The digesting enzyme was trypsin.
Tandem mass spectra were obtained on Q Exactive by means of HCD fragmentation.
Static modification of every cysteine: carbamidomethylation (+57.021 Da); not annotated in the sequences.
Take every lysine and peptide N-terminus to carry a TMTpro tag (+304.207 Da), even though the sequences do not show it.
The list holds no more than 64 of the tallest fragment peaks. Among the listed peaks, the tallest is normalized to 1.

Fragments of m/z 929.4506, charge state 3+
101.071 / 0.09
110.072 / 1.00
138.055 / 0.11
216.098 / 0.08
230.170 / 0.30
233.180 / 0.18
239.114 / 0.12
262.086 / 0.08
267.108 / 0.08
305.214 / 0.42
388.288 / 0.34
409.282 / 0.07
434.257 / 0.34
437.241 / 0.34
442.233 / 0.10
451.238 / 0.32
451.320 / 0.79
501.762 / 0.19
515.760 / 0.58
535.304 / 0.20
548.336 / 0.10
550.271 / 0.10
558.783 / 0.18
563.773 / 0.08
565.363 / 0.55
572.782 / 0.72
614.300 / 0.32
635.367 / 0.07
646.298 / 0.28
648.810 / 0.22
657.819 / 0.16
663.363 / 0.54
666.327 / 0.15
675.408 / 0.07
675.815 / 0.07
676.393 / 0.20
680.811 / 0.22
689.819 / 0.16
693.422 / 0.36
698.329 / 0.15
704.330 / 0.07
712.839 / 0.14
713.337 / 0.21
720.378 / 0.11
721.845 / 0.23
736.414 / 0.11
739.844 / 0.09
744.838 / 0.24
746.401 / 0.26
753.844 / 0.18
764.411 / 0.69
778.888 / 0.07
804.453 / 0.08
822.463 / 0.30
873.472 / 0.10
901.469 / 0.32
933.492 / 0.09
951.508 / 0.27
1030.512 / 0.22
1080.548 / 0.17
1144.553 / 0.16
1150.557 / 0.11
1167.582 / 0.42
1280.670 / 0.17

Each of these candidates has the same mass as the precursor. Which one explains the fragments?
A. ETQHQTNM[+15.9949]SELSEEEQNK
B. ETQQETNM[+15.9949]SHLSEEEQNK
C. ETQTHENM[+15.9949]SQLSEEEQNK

Result: C, ETQTHENM[+15.9949]SQLSEEEQNK. Matching b and y ions: 12 for A, 12 for B and 21 for C.

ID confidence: secure, 99%
Fragment annotation: 110.072 = imm. H, 451.320 = y1, 572.782 = b7^2, 764.411 = b4, 515.760 = b6^2, 565.363 = y2, 663.363 = b3, 305.214 = whole tag, 1167.582 = y7, 693.422 = y3, 434.257 = b1, 901.469 = b5, 451.238 = b5^2, 822.463 = y4, 646.298 = b8^2, 951.508 = y5, 746.401 = b4-18, 744.838 = b10-18^2, 680.811 = b9-18^2, 1030.512 = b6, 535.304 = b2, 676.393 = y3-17, 753.844 = b10^2, 1280.670 = y8, 1080.548 = y6, 689.819 = b9^2, 1144.553 = b7, 239.114 = int. TH, 736.414 = a4, 1150.557 = y7-17, 873.472 = a5, 442.233 = b5-18^2, 548.336 = y2-17, 933.492 = y5-18, 101.071 = imm. Q, 563.773 = b7-18^2, 216.098 = int. SQ, 267.108 = int. HE, 804.453 = y4-18, 262.086 = int. NM[+15.9949], 635.367 = a3, 675.408 = y3-18